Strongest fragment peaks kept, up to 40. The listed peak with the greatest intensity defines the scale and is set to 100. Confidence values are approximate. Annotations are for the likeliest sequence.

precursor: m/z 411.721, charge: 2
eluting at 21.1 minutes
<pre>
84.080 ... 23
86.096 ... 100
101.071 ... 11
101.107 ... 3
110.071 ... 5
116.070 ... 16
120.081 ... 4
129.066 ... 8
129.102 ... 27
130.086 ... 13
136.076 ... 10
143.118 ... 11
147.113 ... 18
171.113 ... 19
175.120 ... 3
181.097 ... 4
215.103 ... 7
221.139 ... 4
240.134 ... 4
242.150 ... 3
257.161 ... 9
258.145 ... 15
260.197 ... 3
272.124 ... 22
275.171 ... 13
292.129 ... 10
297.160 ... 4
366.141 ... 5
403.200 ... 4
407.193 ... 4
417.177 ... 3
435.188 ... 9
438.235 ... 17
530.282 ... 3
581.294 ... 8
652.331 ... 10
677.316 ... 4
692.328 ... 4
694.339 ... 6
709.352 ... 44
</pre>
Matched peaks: 147.113 y1+ +K | 275.171 y2+ +Q | 438.235 y3+ +Y | 581.294 y4+ +E[Methyl] | 652.331 y5+ +A | 709.352 y6+ +G | 171.113 b2+ +LG | 242.150 b3+ +A | 129.102 y1-H2O+ | 130.086 y1-NH3+ | 257.161 y2-H2O+ | 258.145 y2-NH3+ | 692.328 y6-NH3+ | 143.118 a2+ | 129.066 int(GA) | 215.103 int(AE[Methyl]) | 272.124 int(GAE[Methyl]) | 292.129 int(YQ) | 417.177 int(E[Methyl]YQ-H2O) | 435.188 int(E[Methyl]YQ) | 84.080 imm. K-NH3 | 86.096 imm. L/I | 101.071 imm. Q | 101.107 imm. K | 136.076 imm. Y
Rank 1: LGAE[Methyl]YQK
Est. probability: 90%
Runners-up: none found
Chemical formula: C37H59N9O12
Backbone bonds with an ion: 6 of 6
Neutral mass: 821.427 Da

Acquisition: Sample organism: Prevotella intermedia ATCC 25611 = DSM 20706. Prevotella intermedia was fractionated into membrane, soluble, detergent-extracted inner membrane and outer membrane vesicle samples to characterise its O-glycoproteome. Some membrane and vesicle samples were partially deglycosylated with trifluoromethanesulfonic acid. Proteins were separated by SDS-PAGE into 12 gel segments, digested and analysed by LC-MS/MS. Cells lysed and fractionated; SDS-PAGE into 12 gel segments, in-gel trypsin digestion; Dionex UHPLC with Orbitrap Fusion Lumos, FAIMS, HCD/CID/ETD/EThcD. Sample conditions: strain: ATCC 25611. The proteins underwent trypsin digestion. Tandem mass spectra were obtained on Orbitrap Fusion Lumos.